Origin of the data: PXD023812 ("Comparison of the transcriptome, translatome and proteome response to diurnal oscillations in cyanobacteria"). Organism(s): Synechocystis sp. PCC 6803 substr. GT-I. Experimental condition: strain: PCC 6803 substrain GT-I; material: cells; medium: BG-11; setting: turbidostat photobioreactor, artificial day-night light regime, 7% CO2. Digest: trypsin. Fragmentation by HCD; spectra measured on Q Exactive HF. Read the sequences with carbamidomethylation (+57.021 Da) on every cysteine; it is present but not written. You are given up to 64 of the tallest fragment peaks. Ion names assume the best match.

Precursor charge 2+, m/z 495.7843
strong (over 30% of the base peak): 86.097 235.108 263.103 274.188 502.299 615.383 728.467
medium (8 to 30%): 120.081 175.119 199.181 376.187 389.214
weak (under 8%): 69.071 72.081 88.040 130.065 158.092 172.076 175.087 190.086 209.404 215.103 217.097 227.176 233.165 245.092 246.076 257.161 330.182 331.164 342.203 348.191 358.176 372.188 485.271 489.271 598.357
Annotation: 175.119 (y1), 274.188 (y2), 389.214 (y3), 502.299 (y4), 615.383 (y5), 728.467 (y6), 263.103 (b2), 376.187 (b3), 489.271 (b4), 158.092 (y1-NH3), 257.161 (y2-NH3), 372.188 (y3-NH3), 485.271 (y4-NH3), 598.357 (y5-NH3), 245.092 (b2-H2O), 358.176 (b3-H2O), 88.040 (a1), 235.108 (a2), 348.191 (a3), 199.181 (int IL-CO), 215.103 (int DV), 227.176 (int IL), 342.203 (int LLD), 72.081 (immonium V), 86.097 (immonium L/I), 120.081 (immonium F)
Proposed peptides:
* DFILLDVR	confident
Modified residues: none
Calculated monoisotopic mass: 989.5546 Da
Precursor error: -0.5 ppm
Backbone bonds with an ion: 6 of 7
Observed mass: 989.554 Da
Residues the ladder does not order: D1-F2